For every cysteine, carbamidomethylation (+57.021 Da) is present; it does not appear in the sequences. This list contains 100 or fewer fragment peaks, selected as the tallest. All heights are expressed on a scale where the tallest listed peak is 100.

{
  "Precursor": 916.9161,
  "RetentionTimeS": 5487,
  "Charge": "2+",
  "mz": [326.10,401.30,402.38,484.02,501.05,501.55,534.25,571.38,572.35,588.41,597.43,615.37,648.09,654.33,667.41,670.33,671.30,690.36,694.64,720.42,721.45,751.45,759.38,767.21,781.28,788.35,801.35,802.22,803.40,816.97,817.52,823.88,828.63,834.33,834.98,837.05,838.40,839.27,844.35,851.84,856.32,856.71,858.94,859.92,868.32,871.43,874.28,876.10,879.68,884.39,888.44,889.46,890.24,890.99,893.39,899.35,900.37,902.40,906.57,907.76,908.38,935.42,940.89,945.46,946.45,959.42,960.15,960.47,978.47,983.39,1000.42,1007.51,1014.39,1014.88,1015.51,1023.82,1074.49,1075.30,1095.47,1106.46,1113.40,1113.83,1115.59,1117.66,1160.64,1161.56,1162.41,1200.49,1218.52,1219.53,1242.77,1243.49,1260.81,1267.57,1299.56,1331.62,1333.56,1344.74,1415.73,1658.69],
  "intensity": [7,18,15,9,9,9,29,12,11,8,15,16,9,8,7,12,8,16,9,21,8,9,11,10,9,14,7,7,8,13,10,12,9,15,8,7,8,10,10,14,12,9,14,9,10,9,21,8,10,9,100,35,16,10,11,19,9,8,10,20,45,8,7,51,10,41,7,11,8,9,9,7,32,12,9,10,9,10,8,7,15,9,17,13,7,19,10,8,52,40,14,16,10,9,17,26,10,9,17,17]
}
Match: SALTELGSDAPAWDDER, 0.99
Matched intensity: 39%; Backbone bonds with an ion: 9 of 16; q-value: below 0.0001; Protein match: PPM-type phosphatase domain-containing protein (AB1Y20_009701, A0AB34K596); Position in protein: 206-222; Protein's organism: Prymnesium parvum; Precursor neutral mass: 1831.818 Da
Peak assignments: 534.25 [y4]; 597.43 [b6-H2O]; 615.37 [b6]; 654.33 [b7-H2O]; 720.42 [y5]; 721.45 [y5 M+1]; 759.38 [b8]; 871.43 [y7-NH3]; 888.44 [y7]; 889.46 [y7 M+1]; 945.46 [b10]; 946.45 [b10 M+1]; 959.42 [y8]; 1074.49 [y9]; 1095.47 [b12-H2O]; 1161.56 [y10]; 1162.41 [y10 M+1]; 1200.49 [y11-H2O]; 1218.52 [y11]; 1219.53 [y11 M+1]; 1299.56 [b13]; 1331.62 [y12]; 1658.69 [b16]

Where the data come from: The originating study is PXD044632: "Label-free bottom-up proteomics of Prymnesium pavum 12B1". Species sampled: Prymnesium parvum. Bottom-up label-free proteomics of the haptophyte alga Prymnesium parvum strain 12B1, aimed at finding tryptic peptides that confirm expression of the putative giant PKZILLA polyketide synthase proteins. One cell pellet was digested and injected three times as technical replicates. Conditions of this sample: strain: 12B1; material: lyophilized cell pellet; extract: tryptic peptides (urea/SDS lysate). Enzyme used for proteolysis: trypsin. The spectra come from Orbitrap Fusion, and fragmentation was by CID. Low-resolution MS/MS; allow 0.5 m/z on fragment masses.